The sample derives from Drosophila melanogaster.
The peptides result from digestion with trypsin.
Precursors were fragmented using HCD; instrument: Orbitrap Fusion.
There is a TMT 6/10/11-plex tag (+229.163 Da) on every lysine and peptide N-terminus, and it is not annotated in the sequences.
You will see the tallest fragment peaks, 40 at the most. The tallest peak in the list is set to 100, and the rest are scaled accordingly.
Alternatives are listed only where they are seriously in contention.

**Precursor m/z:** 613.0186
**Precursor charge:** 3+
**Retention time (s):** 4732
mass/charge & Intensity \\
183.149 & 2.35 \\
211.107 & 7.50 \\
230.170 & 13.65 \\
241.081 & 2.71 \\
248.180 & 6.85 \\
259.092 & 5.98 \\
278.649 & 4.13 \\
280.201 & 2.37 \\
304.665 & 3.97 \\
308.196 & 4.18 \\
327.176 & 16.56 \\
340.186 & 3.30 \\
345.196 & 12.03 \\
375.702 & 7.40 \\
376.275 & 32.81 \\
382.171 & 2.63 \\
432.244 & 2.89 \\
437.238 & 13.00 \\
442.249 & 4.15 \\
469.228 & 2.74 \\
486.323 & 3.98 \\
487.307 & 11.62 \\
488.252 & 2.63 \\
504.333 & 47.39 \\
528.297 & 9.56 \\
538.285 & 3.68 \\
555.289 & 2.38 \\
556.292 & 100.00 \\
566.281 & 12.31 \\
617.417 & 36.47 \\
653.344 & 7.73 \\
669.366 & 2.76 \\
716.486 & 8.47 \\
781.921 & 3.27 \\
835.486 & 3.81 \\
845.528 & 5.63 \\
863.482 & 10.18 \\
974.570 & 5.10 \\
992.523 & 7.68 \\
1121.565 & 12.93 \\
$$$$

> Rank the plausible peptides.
{"DPNPPIEEVIQK": 0.99}

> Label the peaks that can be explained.
376.28 = y1 | 504.33 = y2 | 617.42 = y3 | 716.49 = y4 | 845.53 = y5 | 974.57 = y6 | 345.20 = b1 | 442.25 = b2 | 556.29 = b3 | 653.34 = b4 | 863.48 = b6 | 992.52 = b7 | 1121.57 = b8 | 486.32 = y2-H2O | 487.31 = y2-NH3 | 538.29 = b3-H2O | 528.30 = a3 | 835.49 = a6 | 241.08 = int. EE-H2O | 259.09 = int. EE | 308.20 = int. PPI | 340.19 = int. PIE | 437.24 = int. PPIE | 469.23 = int. PIEE | 566.28 = int. PPIEE | 230.17 = whole tag

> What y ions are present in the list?
y1, y2, y3, y4, y5 and y6.

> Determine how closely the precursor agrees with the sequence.
We calculate m/z 613.0206, so the error is -3.2 ppm.